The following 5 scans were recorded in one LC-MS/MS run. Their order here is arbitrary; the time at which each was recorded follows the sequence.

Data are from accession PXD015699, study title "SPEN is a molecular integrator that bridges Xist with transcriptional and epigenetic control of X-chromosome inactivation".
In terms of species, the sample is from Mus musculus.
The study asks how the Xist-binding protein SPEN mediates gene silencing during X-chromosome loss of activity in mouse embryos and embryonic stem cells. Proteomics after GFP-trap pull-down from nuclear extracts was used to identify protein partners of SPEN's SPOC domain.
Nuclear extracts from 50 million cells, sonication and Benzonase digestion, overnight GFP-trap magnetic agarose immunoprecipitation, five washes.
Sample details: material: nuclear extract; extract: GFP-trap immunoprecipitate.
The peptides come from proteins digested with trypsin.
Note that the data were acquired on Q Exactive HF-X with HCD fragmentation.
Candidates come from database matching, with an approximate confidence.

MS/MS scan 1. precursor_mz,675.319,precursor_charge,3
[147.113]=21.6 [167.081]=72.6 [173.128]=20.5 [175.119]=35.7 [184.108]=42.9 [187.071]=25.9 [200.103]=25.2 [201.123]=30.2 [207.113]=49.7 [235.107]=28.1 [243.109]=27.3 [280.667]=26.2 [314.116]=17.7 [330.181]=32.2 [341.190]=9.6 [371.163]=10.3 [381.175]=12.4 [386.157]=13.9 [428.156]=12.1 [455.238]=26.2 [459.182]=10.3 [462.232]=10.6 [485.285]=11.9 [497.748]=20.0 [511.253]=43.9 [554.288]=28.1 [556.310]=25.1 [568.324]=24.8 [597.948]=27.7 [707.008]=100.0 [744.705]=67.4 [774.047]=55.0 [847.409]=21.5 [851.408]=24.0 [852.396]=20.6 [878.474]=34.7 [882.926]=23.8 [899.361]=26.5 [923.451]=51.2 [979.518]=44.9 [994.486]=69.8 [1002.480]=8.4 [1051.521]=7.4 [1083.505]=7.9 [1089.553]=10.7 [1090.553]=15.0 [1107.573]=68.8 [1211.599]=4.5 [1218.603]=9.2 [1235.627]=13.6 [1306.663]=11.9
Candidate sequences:
- QMADGSQAQLAMSHLNGHK 99%
Labelled peaks:
y1	147.113
y3	341.190
y4	455.238
y5	568.324
y8	923.451
y8++	462.232
y9	994.486
y9++	497.748
y10	1107.573
y10++	554.288
y11	1235.627
y12	1306.663
y16++	847.409
y17++	882.926
y10-H2O	1089.553
y10-NH3	1090.553
y11-NH3	1218.603
b3-NH3	314.116
b4-H2O	428.156
b9-H2O	899.361
b11-H2O	1083.505
Eluted at 52.7 min

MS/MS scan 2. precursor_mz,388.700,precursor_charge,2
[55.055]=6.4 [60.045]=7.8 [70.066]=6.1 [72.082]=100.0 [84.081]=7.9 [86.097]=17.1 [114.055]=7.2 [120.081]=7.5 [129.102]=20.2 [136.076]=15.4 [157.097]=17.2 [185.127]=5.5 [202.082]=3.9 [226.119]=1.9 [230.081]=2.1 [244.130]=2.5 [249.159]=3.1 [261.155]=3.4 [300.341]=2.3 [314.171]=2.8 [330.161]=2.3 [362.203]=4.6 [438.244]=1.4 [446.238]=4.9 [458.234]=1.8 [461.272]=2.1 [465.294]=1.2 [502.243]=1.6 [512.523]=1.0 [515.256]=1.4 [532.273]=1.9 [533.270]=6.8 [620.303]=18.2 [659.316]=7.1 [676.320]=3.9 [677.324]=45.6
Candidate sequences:
- VGSSNFR(+10.01) 99%
Labelled peaks:
y1	185.127
y3	446.238
y4	533.270
y5	620.303
y6	677.324
b2	157.097
b3	244.130
y4-H2O	515.256
y6-H2O	659.316
y6-H2O++	330.161
b3-H2O	226.119
a2	129.102
internal SN	202.082
imm S	60.045
imm V	72.082
imm F	120.081
Eluted at 23.9 min

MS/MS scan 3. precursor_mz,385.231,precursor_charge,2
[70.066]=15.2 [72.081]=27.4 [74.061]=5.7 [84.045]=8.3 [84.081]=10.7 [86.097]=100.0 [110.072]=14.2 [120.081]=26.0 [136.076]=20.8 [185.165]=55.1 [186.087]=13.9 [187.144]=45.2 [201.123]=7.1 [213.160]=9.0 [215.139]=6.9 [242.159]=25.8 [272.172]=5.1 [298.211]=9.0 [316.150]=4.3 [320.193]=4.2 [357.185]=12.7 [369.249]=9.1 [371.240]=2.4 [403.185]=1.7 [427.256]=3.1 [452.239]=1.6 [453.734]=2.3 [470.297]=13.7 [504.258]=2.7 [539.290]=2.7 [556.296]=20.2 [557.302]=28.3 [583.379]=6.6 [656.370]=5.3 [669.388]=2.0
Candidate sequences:
- LVSIDSK(+8.01) 95%
Labelled peaks:
y2	242.159
y3	357.185
y5	557.302
y6	656.370
b2	213.160
y5-H2O	539.290
a2	185.165
internal SI	201.123
internal SID	316.150
internal SIDS	403.185
imm V	72.081
imm L/I	86.097
Eluted at 29.3 min

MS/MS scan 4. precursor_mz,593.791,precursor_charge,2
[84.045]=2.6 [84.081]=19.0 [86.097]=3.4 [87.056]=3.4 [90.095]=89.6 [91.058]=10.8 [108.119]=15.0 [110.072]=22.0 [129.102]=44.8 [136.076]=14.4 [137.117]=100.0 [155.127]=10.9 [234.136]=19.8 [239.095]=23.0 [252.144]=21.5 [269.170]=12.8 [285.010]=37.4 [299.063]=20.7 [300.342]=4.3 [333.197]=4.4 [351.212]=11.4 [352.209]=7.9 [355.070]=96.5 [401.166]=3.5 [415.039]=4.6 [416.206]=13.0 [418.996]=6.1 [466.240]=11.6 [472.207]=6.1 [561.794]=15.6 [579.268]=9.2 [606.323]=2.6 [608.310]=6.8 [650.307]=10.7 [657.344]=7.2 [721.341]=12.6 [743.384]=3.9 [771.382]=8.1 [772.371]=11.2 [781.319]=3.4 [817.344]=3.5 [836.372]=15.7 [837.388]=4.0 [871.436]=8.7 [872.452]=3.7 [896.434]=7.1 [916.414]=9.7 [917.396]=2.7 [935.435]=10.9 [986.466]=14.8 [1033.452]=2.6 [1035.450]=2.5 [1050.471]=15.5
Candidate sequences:
- K(+8.01)DVDAAYM(+15.99)NK(+8.01) 99%
Labelled peaks:
y1	155.127
y2	269.170
y3	416.206
y4	579.268
y5	650.307
y6	721.341
y7	836.372
y8	935.435
y9	1050.471
b2	252.144
b3	351.212
b4	466.240
b6	608.310
b7	771.382
y1-H2O	137.117
y3-CH4SO	352.209
y6-CH4SO	657.344
y7-CH4SO	772.371
y8-CH4SO	871.436
y9-CH4SO	986.466
y9-NH3	1033.452
b2-H2O	234.136
b3-H2O	333.197
a7	743.384
precursor-CH4SO++	561.794
internal DVDA	401.166
imm N	87.056
imm Y	136.076
Eluted at 20.3 min

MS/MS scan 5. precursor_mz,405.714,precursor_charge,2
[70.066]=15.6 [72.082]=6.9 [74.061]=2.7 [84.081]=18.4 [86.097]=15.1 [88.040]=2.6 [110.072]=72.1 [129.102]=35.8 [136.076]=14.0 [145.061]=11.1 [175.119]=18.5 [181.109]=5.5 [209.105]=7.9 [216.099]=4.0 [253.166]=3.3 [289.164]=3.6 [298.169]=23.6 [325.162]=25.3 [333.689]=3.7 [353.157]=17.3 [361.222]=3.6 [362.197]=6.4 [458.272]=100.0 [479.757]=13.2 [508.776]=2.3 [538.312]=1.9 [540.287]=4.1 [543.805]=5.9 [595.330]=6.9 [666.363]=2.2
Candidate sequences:
- SGAHPSVR 99%
Labelled peaks:
y1	175.119
y3	361.222
y4	458.272
y5	595.330
y5++	298.169
y6	666.363
y6++	333.689
y7++	362.197
b2	145.061
b3	216.099
b4	353.157
y5-H2O++	289.164
a4	325.162
internal AH-CO	181.109
internal AH	209.105
imm P	70.066
imm V	72.082
imm H	110.072
Eluted at 19.9 min